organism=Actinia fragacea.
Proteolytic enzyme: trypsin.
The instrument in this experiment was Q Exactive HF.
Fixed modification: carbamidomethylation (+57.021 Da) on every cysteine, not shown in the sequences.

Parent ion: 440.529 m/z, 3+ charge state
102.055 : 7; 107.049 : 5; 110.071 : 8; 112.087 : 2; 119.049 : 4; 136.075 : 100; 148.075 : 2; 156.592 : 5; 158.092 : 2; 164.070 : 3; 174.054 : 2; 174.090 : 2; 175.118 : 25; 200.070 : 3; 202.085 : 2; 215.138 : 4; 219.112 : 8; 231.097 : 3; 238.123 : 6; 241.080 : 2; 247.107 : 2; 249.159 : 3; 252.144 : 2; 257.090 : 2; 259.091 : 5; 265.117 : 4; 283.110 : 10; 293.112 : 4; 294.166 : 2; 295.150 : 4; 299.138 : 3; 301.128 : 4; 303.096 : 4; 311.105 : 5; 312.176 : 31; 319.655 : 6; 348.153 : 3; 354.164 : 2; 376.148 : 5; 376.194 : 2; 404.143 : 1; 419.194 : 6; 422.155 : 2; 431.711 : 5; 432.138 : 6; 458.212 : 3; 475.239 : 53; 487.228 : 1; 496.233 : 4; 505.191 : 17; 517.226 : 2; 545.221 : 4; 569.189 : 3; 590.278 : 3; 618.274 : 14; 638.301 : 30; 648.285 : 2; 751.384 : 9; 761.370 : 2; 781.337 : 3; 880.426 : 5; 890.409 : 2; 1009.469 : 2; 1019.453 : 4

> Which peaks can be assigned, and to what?
mz,ion
175.118,y(1)
312.176,y(2)
156.592,y(2)^2
475.239,y(3)
238.123,y(3)^2
638.301,y(4)
319.655,y(4)^2
751.384,y(5)
376.194,y(5)^2
880.426,y(6)
1009.469,y(7)
311.105,b(2)
569.189,b(4)
158.092,y(1)-17
294.166,y(2)-18
295.150,y(2)-17
458.212,y(3)-17
431.711,y(6)-18^2
496.233,y(7)-18^2
247.107,b(2)-64
376.148,b(3)-64
505.191,b(4)-64
618.274,b(5)-64
781.337,b(6)-64
283.110,a(2)
419.194,precursor-64^3
231.097,internal EE-28
241.080,internal EE-18
259.091,internal EE
265.117,internal YE-28
293.112,internal YE
301.128,internal YH
404.143,internal YEE-18
422.155,internal YEE
102.055,imm(E)
110.071,imm(H)
112.087,imm(R-17)
136.075,imm(Y)

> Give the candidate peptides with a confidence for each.
M[Oxidation]YEELYYHR
Conf.: 0.99
Alternative assignments: none in contention

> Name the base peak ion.
m/z 136.075 is imm(Y): the immonium ion of tyrosine.

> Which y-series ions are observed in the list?
y1, y2, y3, y4, y5, y6 and y7.

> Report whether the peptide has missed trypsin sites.
Missed cleavages: none.

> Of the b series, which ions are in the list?
b2 and b4.